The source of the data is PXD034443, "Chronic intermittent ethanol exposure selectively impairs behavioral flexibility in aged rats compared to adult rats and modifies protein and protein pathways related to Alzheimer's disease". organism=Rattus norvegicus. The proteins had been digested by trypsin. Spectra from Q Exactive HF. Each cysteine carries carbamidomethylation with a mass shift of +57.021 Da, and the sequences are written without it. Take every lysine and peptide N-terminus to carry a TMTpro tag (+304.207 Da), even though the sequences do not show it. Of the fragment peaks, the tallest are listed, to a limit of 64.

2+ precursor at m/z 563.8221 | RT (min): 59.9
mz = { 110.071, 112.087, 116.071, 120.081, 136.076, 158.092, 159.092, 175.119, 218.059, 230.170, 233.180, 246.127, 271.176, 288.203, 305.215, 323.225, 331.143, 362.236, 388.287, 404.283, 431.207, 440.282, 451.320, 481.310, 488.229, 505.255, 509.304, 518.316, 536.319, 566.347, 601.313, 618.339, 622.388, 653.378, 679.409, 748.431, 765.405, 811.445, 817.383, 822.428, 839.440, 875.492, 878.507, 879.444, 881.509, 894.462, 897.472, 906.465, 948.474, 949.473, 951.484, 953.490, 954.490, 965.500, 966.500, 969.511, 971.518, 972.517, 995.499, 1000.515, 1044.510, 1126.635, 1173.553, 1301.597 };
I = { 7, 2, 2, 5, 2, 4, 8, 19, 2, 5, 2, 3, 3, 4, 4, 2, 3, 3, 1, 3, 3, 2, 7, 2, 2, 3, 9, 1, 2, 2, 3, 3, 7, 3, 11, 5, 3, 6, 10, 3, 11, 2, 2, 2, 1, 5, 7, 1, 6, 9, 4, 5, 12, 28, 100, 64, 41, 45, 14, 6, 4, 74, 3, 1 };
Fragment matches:
ion	m/z
y1	175.119
y2	288.203
y4	505.255
y5	618.339
y6	765.405
b1	362.236
b2	509.304
b3	622.388
b4	679.409
b5	839.440
y1-NH3	158.092
y2-NH3	271.176
y3-NH3	431.207
y4-NH3	488.229
y5-NH3	601.313
a2	481.310
a5	811.445
p	1126.635
immonium R-NH3	112.087
immonium F	120.081
cleaved tag	305.215
ID: GFLGCIR, confident
Modifications: only the fixed ones
Error: +0.6 ppm
Share of listed intensity explained: 29%
Bonds covered: 6 of 6
Neutral mass: 1125.630 Da
Order taken from the database: none